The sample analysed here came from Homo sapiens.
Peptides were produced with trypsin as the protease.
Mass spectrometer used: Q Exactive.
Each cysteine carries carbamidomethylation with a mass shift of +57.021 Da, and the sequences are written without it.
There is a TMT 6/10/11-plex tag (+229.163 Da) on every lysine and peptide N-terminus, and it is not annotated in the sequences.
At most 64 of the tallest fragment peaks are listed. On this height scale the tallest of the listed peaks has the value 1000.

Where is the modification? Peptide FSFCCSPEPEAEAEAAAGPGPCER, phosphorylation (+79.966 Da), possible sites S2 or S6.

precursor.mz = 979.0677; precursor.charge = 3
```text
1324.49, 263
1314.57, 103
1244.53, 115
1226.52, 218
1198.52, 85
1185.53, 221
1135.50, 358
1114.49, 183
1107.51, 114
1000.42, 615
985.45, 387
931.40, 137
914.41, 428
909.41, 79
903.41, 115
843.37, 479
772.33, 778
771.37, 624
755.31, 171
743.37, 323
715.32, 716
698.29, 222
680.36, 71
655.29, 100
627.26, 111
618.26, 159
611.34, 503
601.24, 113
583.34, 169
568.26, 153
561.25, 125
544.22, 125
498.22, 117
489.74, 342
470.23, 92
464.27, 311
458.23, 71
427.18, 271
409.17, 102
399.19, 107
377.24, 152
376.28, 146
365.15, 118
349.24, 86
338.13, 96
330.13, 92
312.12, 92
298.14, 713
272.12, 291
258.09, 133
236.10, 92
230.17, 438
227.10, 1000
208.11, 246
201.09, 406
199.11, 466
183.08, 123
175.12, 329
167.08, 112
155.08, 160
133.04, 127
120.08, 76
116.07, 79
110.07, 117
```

The site of modification is S6; the peptide is FSFCCS[+79.9663]PEPEAEAEAAAGPGPCER. Checked against b2 at 464.27, b3 at 611.34 and b4 at 771.37: S6 fits, no fit for S2.

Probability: 0.99
Marked peaks: Imm-F at 120.08, Imm-C(cam) at 133.04, int(GP) at 155.08, y1 at 175.12, int(EA-H2O) at 183.08, int(PE-CO) at 199.11, int(EA) at 201.09, int(PE) at 227.10, intact tag at 230.17, int(PC) at 258.09, y4-H2O^2+ at 272.12, int(PEA) at 298.14, int(EAE-H2O) at 312.12, int(EAE) at 330.13, a1 at 349.24, b1 at 377.24, int(EPEA) at 427.18, b2 at 464.27, int(PEAEA) at 498.22, y4-NH3 at 544.22, y4 at 561.25, a3 at 583.34, y5-NH3 at 601.24, b3 at 611.34, y5 at 618.26, int(PEAEAE) at 627.26, y6-NH3 at 698.29, y6 at 715.32, a4 at 743.37, y7-NH3 at 755.31, b4 at 771.37, y7 at 772.33, y8 at 843.37, a5 at 903.41, y9 at 914.41, b5 at 931.40, y10 at 985.45, b6-H3PO4 at 1000.42, y11 at 1114.49, y12 at 1185.53, b8-H3PO4 at 1226.52, y13 at 1314.57, b8 at 1324.49